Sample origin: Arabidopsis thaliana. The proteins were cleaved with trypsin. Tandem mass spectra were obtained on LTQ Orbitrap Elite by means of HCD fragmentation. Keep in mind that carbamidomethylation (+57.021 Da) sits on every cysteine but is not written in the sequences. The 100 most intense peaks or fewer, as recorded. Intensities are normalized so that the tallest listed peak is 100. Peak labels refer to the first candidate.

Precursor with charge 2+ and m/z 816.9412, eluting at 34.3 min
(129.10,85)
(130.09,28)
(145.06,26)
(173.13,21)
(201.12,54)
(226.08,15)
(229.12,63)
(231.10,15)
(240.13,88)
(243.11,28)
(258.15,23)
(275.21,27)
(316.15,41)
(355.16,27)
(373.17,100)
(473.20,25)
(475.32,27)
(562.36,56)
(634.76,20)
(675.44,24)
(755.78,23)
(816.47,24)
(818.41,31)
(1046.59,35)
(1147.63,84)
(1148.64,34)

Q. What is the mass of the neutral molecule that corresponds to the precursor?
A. 1631.868 Da, which is the difference m/z − 1.00728 multiplied by 2.

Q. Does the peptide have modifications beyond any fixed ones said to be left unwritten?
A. No, there is none to report.

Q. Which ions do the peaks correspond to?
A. y2 275.21 | y4 475.32 | y5 562.36 | y6 675.44 | y9 1046.59 | y10 1147.63 | b2 145.06 | b3 258.15 | b4 373.17 | y1-H2O 129.10 | y1-NH3 130.09 | b3-H2O 240.13 | b4-H2O 355.16 | int. SL-CO 173.13 | int. SL 201.12 | int. LD 229.12 | int. TE 231.10 | int. NQ 243.11 | int. SLD 316.15 | int. TENQ 473.20 | y10 isotope 1148.64

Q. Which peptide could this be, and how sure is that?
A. GSLDITENQLSSLKK (confidence 0.99)

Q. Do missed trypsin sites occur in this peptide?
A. Yes; the enzyme missed 1, after K14.

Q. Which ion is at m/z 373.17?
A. m/z 373.17, ion b4, the first 4 residues (GSLD), charge 1+.

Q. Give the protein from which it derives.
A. Endoribonuclease Dicer homolog 1 (DCL1, Q9SP32), residues 1044 to 1058; it is shared, with other genes numbering 2.

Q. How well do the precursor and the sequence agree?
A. The theoretical value, m/z 816.9438, yields a relative error of -3.2 ppm.